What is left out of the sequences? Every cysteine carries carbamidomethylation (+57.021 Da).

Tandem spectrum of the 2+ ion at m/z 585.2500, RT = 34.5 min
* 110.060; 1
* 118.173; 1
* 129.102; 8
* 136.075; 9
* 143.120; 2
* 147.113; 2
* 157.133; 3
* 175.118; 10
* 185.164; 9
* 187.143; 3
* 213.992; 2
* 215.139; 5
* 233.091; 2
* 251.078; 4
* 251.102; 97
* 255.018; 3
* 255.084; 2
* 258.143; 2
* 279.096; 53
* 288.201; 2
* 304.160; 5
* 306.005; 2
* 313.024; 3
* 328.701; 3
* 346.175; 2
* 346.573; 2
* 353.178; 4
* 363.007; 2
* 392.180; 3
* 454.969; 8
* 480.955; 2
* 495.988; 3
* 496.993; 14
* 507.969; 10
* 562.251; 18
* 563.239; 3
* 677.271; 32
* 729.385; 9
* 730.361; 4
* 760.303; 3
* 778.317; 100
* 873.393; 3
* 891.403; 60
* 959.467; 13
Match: DYLTDEEER
Conf.: high, 99%
Competing matches: n/a
Monoisotopic mass: 1168.4884 Da | Intensity explained: 72% | Cleavages seen: 5 of 8 | Species: Homo sapiens | Observed mass: 1168.485 Da | Order not fixed by the main ion series: D1-Y2, D5-E7
Identified fragments: y6 778.317, a2 251.102, y7 891.403, b2 279.096, y5 677.271, y1 175.118, immonium Y 136.075, y2 304.160, internal LT 215.139, y7-H2O 873.393, b3 392.180, y6-H2O 760.303, internal LT-CO 187.143

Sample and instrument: Derived from Homo sapiens. The technique used to fragment the peptides was HCD.